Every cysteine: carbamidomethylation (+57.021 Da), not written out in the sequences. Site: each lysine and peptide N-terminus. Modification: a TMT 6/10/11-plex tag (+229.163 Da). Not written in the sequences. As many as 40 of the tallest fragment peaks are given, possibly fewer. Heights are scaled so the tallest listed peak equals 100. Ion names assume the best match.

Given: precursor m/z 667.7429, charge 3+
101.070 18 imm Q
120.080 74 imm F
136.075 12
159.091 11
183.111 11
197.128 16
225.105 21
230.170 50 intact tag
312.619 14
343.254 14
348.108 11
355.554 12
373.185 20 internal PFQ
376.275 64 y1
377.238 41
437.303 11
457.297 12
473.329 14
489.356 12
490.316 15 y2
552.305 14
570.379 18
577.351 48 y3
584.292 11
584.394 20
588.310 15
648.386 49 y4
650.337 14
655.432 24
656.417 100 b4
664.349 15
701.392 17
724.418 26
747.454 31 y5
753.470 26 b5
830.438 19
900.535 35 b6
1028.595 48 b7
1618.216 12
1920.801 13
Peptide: VIVDPFQILVASNK - confident
Theoretical neutral mass: 2000.2076 Da; Error: -0.4 ppm; Intensity explained: 57%; Cleavages seen: 9 of 13; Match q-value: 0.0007; From protein: TP53RK binding protein (TPRKB, A0ABI7XF25); Location: 47-60; Species: Felis catus; Order taken from the database: V1-D4

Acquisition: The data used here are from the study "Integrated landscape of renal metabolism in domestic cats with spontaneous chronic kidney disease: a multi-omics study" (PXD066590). Sample organism: Felis catus. The sample: material: kidney cortex. Digestion of the proteins employed trypsin. Measurements were performed with Orbitrap Fusion Lumos as the instrument.